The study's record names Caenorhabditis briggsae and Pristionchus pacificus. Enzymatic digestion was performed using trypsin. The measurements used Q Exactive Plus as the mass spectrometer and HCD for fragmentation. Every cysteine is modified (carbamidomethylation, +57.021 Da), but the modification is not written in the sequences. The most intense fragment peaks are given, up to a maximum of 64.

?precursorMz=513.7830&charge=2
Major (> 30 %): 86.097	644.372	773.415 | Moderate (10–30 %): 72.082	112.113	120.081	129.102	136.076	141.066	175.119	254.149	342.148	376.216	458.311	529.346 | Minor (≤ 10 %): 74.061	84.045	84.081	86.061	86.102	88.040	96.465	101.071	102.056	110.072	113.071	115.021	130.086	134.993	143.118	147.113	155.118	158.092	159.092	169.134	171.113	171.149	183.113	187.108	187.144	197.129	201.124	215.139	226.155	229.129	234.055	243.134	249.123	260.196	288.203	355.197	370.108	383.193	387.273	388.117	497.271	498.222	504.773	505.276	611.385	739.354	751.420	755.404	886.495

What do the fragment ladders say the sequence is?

Given a precursor m/z of 513.7830 and a charge of 2+, the neutral mass equals 1025.551 Da.

Starting from water plus a proton (19.018), the y series reads from the C-terminus:
y1 175.119: +156.101 = R
y2 288.203: +113.084 = L/I
y3 387.273: +99.070 = V
y4 458.311: +71.038 = A
y5 529.346: +71.035 = A
y6 644.372: +115.026 = D
y7 773.415: +129.043 = E
y8 886.495: +113.080 = L/I
Gap between the last y ion and the whole peptide (MH+): 140.06 = a gap of unknown composition

In the b series, reading runs from the N-terminus and begins at a proton (1.007):
b1 84.045: +83.038 = G with the terminal +26.02
b2 141.066: +57.021 = G
b3 254.149: +113.083 = L/I
b4 383.193: +129.044 = E
b5 498.222: +115.029 = D

Calculated mass 1025.551 Da; matched peptide (+26)-GGLEDAAVIR. The steps do not tell L from I, so the letters chosen there are not shown by the ladders.

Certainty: high, 90%
Peak identities: 175.119 [y1], 288.203 [y2], 387.273 [y3], 458.311 [y4], 529.346 [y5], 644.372 [y6], 773.415 [y7], 886.495 [y8], 84.045 [b1], 141.066 [b2], 254.149 [b3], 383.193 [b4], 498.222 [b5], 158.092 [y1-NH3], 755.404 [y7-H2O], 113.071 [a2], 226.155 [a3], 355.197 [a4], 504.773 [parent-H2O++], 505.276 [parent-NH3++], 143.118 [GL-CO internal], 171.113 [GL internal], 215.139 [LE-CO internal], 243.134 [LE internal], 72.082 [imm V], 86.097 [imm L/I], 88.040 [imm D], 102.056 [imm E]